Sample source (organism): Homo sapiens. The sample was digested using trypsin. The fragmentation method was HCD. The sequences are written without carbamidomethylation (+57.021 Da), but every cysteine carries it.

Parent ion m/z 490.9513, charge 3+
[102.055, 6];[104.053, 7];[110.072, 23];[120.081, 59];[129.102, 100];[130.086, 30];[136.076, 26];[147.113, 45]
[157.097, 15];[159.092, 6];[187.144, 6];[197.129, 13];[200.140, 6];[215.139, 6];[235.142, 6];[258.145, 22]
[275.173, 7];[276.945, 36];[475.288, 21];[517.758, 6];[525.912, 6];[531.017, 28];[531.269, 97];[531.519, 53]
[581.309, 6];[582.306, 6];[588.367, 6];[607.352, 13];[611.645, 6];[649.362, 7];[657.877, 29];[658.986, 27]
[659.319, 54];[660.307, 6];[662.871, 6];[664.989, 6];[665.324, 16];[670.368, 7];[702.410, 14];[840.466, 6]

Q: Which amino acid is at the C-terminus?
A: K = lysine.

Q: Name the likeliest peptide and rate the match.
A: (carb)-LTQRQVNITVQK
Estimated confidence: 99%

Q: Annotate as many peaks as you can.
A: 129.102 = a1, 147.113 = y1, 130.086 = y1-NH3, 657.877 = y11²⁺, 258.145 = b2, 475.288 = y4, 157.097 = b1, 702.410 = y6, 607.352 = y10²⁺, 649.362 = y11-NH3²⁺, 275.173 = y2, 670.368 = b5, 662.871 = b11²⁺, 588.367 = y5